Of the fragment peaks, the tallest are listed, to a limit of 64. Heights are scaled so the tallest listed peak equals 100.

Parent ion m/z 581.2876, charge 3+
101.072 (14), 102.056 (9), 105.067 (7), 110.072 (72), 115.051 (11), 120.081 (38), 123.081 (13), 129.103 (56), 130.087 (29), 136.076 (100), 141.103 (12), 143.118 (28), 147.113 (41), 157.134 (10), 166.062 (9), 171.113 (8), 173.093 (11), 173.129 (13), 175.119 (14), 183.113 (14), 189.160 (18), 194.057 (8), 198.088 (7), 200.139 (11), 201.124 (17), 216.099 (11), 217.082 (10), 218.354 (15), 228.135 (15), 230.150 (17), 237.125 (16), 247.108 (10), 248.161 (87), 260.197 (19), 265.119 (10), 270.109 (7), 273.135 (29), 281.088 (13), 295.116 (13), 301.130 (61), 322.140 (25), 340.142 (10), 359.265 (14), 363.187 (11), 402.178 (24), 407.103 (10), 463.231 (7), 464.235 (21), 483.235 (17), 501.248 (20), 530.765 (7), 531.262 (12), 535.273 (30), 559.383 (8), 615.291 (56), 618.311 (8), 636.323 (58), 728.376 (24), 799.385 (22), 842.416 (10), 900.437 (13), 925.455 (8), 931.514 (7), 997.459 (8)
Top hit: HYTVNLNTYTATDTK
Confidence: confident
PTMs: none | Formula: C76H116N20O27 | Bonds covered: 13 of 14 | Protein's organism: Homo sapiens | Precursor neutral mass: 1740.841 Da | Order not fixed by the main ion series: H1-Y2
Annotated peaks:
101.072 14 ?
102.056 9 ?
105.067 7 ?
110.072 72 imm. H
115.051 11 ?
120.081 38 ?
123.081 13 ?
129.103 56 y1-H2O
130.087 29 y1-NH3
136.076 100 imm. Y
141.103 12 ?
143.118 28 ?
147.113 41 y1
157.134 10 ?
166.062 9 ?
171.113 8 ?
173.093 11 y3-H2O²⁺
173.129 13 TV-CO internal
175.119 14 ?
183.113 14 TV-H2O internal
189.160 18 ?
194.057 8 ?
198.088 7 NT-H2O internal
200.139 11 NL-CO internal
201.124 17 TV internal
216.099 11 NT internal
217.082 10 TD internal
218.354 15 ?
228.135 15 NL internal
230.150 17 y2-H2O
237.125 16 YT-CO internal
247.108 10 YT-H2O internal
248.161 87 y2
260.197 19 ?
265.119 10 YT internal
270.109 7 ?
273.135 29 a2
281.088 13 ?
295.116 13 ?
301.130 61 b2
322.140 25 ?
340.142 10 ?
359.265 14 ?
363.187 11 y3
402.178 24 b3
407.103 10 ?
463.231 7 b8-H2O²⁺
464.235 21 y4
483.235 17 b4-H2O
501.248 20 b4
530.765 7 ?
531.262 12 ?
535.273 30 y5
559.383 8 ?
615.291 56 b5
618.311 8 y6-H2O
636.323 58 y6
728.376 24 b6
799.385 22 y7
842.416 10 b7
900.437 13 y8
925.455 8 b8-H2O
931.514 7 ?
997.459 8 y9-NH3

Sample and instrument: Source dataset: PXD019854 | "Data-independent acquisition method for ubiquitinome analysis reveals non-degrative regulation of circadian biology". The sample was taken from Homo sapiens. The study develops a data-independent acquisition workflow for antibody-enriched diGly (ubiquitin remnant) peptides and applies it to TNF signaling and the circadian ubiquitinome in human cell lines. Sample details: strain: U2OS; material: cells; treatment: MG132 (proteasome inhibitor); dose: 10 µM; time: 4 h; medium: DMEM with 10% fetal bovine serum; extract: diGly (K-ε-GG) antibody enrichment; fraction: pool P2. Enzyme used for proteolysis: trypsin. Peptides were fragmented with HCD and the spectra were recorded on Q Exactive.